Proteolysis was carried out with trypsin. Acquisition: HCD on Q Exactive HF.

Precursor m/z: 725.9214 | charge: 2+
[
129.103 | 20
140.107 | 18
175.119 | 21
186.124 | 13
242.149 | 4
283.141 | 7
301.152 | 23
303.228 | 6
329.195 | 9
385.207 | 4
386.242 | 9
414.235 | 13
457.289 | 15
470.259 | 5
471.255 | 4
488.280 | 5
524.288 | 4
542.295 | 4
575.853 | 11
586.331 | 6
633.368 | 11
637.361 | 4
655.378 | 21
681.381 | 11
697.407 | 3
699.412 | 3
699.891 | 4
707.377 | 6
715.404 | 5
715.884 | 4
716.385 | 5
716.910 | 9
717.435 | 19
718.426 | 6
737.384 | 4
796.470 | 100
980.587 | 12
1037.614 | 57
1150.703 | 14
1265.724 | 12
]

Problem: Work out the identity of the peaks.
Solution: 175.12 -> y1; 329.20 -> y3; 457.29 -> y4; 586.33 -> y5; 699.41 -> y6; 796.47 -> y7; 980.59 -> y8; 1037.61 -> y9; 1150.70 -> y10; 575.85 -> y10²⁺; 1265.72 -> y11; 633.37 -> y11²⁺; 697.41 -> y12²⁺; 186.12 -> b2; 301.15 -> b3; 414.24 -> b4; 471.26 -> b5; 655.38 -> b6; 283.14 -> b3-H2O; 637.36 -> b6-H2O; 386.24 -> a4; 716.91 -> prec-H2O²⁺; 242.15 -> int. GK(prop); 470.26 -> int. DIGK(prop)

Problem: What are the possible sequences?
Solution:
1. GKDIGK(prop)PIEKGPR - 0.90

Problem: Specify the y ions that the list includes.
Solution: y1, y3, y4, y5, y6, y7, y8, y9, y10, y11 and y12.